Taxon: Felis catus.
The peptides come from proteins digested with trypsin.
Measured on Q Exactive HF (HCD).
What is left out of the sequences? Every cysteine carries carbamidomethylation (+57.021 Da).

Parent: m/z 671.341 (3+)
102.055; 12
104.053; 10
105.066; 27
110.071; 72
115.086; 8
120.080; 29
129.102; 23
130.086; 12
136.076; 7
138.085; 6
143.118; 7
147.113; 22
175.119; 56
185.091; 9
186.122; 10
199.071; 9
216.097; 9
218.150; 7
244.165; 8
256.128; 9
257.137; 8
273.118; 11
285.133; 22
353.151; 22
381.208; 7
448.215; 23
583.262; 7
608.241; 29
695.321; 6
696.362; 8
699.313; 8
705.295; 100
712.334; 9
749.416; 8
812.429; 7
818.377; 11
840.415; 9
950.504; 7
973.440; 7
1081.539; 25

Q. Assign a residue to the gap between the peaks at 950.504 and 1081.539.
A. The gap comes to 131.035. The residue that fits is methionine (M), residue mass 131.040.

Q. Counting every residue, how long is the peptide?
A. A total of 19 residues.

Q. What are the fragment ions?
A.
175.119 y1
448.215 y4
608.241 y5
705.295 y6
353.151 y6(2+)
818.377 y7
216.097 b2
273.118 b3
950.504 b10
1081.539 b11
199.071 b2-NH3
104.053 immonium M
110.071 immonium H

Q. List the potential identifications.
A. SQGLILHGSGMLLPCGTDR
ID confidence: 0.99
Could also be: n/a

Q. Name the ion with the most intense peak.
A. m/z 705.295: y6, the last 6 residues (PCGTDR), charge 1+.

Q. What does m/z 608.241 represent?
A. What appears at m/z 608.241 is y5, namely the last 5 residues (CGTDR), charge 1+.

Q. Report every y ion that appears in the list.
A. y1, y4, y5, y6 and y7.